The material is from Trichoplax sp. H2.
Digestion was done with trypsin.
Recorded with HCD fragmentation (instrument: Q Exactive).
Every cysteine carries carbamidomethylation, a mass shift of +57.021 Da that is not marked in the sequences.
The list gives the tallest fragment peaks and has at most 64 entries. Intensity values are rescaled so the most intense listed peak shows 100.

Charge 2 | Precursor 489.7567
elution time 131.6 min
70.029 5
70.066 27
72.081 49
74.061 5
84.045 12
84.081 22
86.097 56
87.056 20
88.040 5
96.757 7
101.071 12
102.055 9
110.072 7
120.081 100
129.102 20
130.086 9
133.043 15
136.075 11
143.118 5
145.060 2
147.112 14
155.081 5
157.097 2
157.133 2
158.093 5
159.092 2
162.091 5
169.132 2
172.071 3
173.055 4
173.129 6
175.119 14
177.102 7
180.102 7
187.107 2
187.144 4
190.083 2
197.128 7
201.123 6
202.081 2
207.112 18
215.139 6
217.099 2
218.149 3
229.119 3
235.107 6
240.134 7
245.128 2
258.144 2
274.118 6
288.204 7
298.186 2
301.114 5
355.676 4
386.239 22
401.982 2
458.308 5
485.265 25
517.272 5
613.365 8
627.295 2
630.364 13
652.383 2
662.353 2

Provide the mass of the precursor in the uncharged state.
That works out to 977.499 Da: (m/z − 1.00728) × 2.

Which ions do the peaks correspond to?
{"147.112": "y1 +K", "218.149": "y2 +A", "386.239": "y4 +PA", "630.364": "y6 +PF", "235.107": "b2 +FS", "129.102": "y1-H2O", "130.086": "y1-NH3", "201.123": "y2-NH3", "217.099": "b2-H2O", "207.112": "a2", "240.134": "int. PAA", "70.066": "imm. P", "84.081": "imm. K-NH3", "87.056": "imm. N", "120.081": "imm. F"}

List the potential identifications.
FSNPFPAAK, high

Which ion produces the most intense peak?
What appears at m/z 120.081 is imm. F, namely the immonium ion of phenylalanine.